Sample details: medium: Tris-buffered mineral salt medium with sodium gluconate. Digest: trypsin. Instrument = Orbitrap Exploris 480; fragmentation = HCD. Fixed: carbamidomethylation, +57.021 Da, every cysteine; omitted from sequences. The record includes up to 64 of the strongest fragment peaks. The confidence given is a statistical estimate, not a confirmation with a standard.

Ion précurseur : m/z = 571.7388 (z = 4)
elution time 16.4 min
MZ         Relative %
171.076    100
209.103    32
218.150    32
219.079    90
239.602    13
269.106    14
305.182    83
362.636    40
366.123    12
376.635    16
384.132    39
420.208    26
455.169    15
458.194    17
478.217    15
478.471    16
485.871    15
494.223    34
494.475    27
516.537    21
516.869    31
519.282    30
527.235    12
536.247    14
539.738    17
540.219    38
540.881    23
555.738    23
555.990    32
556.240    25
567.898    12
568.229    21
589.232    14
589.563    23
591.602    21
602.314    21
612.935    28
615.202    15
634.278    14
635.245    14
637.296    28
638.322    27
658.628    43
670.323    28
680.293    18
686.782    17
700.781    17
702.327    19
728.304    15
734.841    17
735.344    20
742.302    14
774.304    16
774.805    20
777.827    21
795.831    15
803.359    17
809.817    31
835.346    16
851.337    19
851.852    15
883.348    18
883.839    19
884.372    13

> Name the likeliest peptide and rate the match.
* DMHACHEHRPEM[Oxidation]AM[Oxidation]VDSAK: 99%

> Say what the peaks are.
218.150 -> y2; 219.079 -> a2; 305.182 -> y3; 366.123 -> b3-H2O; 376.635 -> b6++; 384.132 -> b3; 420.208 -> y4; 455.169 -> b4; 516.537 -> b12+++; 516.869 -> b12+++ isotope; 519.282 -> y5; 540.219 -> b13+++; 555.738 -> y10++; 556.240 -> y10++ isotope; 589.232 -> b14+++; 589.563 -> b14+++ isotope; 602.314 -> y6-CH4SO; 615.202 -> b5; 634.278 -> y16+++; 670.323 -> y12-CH4SO++; 700.781 -> b11++; 702.327 -> y12++; 774.304 -> b12++; 774.805 -> b12++ isotope; 809.817 -> b13++; 883.348 -> b14++; 884.372 -> y8

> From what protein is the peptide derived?
Isocitrate dehydrogenase [NADP] (icdA, Q1LGX5), residues 320 to 338.

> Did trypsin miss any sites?
Missed cleavages: none.